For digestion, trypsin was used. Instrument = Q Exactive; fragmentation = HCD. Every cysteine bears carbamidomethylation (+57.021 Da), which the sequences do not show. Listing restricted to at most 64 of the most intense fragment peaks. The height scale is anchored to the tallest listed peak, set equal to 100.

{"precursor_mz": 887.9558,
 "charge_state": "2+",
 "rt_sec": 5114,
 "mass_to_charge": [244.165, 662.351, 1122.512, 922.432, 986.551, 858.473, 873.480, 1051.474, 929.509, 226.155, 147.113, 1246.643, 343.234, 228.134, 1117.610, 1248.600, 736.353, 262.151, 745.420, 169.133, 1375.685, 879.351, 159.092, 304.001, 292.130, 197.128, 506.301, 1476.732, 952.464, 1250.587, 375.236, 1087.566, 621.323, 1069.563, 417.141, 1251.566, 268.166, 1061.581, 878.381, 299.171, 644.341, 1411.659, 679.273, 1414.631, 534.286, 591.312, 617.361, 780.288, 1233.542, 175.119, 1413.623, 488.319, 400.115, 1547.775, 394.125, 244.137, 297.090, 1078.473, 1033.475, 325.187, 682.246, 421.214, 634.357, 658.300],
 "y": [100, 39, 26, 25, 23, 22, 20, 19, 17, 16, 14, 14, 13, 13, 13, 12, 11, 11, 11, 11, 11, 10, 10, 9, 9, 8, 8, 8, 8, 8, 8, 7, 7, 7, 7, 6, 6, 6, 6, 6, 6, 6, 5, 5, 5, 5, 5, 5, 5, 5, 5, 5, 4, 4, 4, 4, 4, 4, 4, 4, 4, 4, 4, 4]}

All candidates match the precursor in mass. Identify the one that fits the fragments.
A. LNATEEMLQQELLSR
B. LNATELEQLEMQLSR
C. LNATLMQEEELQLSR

A; LNATEEMLQQELLSR. For the b and y ions, the match counts are 15 for A, 9 for B and 10 for C.

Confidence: high
Fragment matches: 175.12 -> y1; 262.15 -> y2; 375.24 -> y3; 488.32 -> y4; 617.36 -> y5; 745.42 -> y6; 873.48 -> y7; 1117.61 -> y9; 1246.64 -> y10; 1375.69 -> y11; 1476.73 -> y12; 1547.78 -> y13; 228.13 -> b2; 299.17 -> b3; 658.30 -> b6